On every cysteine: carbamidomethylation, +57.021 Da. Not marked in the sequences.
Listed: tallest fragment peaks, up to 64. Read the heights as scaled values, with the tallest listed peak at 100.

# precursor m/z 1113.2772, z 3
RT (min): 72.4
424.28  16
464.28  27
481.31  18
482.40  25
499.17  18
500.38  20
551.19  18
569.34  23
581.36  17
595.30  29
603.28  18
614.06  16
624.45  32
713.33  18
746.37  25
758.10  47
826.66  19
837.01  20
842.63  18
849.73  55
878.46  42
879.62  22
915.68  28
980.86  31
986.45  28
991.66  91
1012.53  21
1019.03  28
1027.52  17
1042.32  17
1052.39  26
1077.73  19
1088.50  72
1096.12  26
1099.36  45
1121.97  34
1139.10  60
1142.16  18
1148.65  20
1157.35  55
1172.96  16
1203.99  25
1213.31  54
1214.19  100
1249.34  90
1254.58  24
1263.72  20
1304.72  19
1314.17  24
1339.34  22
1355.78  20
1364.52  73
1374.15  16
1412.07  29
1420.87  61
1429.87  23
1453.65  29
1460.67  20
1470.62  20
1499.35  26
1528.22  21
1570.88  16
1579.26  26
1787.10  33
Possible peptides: {"ALTNVITEALASGDKVQLPGLFTAEAVERPAR": "90%"}
Mods: none
Molecular formula: C147H245N41O47
Error: +1.7 ppm
Matched intensity: 21%
Bonds covered: 9 of 31
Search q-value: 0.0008
Observed mass: 3336.810 Da
Stretches of unproven order: A1-T7, L10-S12, G13-D14, K15-V16, Q17-F22, T23-A24, E25-V27, E28-R32
Interpreted peaks:
| m/z | ion |
|---|---|
| 464.28 | y8++ |
| 481.31 | b5-H2O or y4-H2O |
| 482.40 | b5-NH3 or y4-NH3 |
| 499.17 | y4 or b5 |
| 595.30 | b6-NH3 |
| 713.33 | b7 |
| 842.63 | b8 |
| 878.46 | y16++ |
| 991.66 | y18++ |
| 1077.73 | y20++ |
| 1099.36 | y10 |
| 1213.31 | y23++ |
| 1355.78 | b27++ |

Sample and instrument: Derived from Cutibacterium granulosum DSM 20700. Enzymatic digestion was performed using trypsin. Measured on Orbitrap Fusion Lumos (CID). Fragments were measured at unit resolution, so match them within 0.5 m/z.